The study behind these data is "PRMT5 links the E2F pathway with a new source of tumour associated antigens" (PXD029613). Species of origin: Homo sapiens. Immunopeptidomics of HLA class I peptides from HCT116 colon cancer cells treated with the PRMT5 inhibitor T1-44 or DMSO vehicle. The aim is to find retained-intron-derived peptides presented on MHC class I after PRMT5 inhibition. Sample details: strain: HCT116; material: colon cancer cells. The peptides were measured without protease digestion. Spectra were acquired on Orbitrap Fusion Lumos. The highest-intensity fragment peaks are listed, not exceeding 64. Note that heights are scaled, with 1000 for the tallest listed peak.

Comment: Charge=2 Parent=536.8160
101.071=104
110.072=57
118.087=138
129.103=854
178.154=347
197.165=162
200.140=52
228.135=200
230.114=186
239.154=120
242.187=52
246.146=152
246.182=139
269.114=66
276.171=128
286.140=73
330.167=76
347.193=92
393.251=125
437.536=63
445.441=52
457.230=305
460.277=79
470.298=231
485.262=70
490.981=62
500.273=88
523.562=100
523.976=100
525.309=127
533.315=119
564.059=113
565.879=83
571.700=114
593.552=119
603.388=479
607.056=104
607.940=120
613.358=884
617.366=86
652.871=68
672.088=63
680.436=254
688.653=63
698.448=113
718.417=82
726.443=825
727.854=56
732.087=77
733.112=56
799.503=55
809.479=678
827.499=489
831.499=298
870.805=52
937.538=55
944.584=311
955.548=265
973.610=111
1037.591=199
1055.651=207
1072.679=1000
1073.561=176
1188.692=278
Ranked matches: {"EELKLLTQV": "45%", "SLEAVLIQTV": "25%", "EELKLLQTV": "5%"}
Measured neutral mass: 1071.617 Da
Peaks accounted for for the leading candidate: 101.071 = immonium Q, 118.087 = y1, 228.135 = y2-H2O, 246.146 = y2, 330.167 = y3-NH3, 347.193 = y3, 460.277 = y4, 500.273 = b4, 613.358 = b5, 698.448 = a6, 726.443 = b6, 809.479 = b7-H2O, 937.538 = b8-H2O, 955.548 = b8